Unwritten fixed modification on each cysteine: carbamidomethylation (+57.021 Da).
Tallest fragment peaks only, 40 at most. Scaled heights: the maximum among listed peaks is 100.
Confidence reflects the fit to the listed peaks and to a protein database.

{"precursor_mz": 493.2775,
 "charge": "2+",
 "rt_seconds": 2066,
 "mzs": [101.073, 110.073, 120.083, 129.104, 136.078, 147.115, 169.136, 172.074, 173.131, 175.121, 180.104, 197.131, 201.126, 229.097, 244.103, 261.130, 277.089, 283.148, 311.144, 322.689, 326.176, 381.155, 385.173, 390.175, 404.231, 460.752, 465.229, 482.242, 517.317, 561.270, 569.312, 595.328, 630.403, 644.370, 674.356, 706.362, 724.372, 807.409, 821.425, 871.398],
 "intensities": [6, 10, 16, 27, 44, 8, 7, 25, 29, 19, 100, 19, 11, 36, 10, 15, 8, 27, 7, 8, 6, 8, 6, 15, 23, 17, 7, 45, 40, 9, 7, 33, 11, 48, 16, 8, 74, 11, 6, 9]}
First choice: NGGIPADTLK (good, 90%)
Mods: none | Elemental formula: C42H72N12O15 | Calculated monoisotopic mass: 984.5240 Da | Precursor error: +16.7 ppm | Matched intensity: 19% | From protein: DNA topoisomerase 4 subunit B (parE, A0AAW8RG15) | Position in protein: 149-158 | Neutral mass: 984.540 Da | Order not shown by the fragments: N1-G2, P5-L9
Peak labels: 129.104 y1-H2O; 147.115 y1; 172.074 b2; 229.097 b3; 322.689 y6 2+; 644.370 y6; 821.425 b9-H2O
Likely co-fragmented peptide: LM[Oxidation]EIGSYR/2 at m/z 492.75, with 175.121 y1; 261.130 b2; 390.175 b3; 482.242 y4; 595.328 y5; 724.372 y6

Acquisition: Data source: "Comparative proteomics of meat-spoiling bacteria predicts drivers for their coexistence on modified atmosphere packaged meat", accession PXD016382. The sample: material: bacterial cells; medium: meat simulation medium; time: exponential growth phase. The digesting enzyme was trypsin. Mass spectrometer Q Exactive HF-X, fragmentation HCD.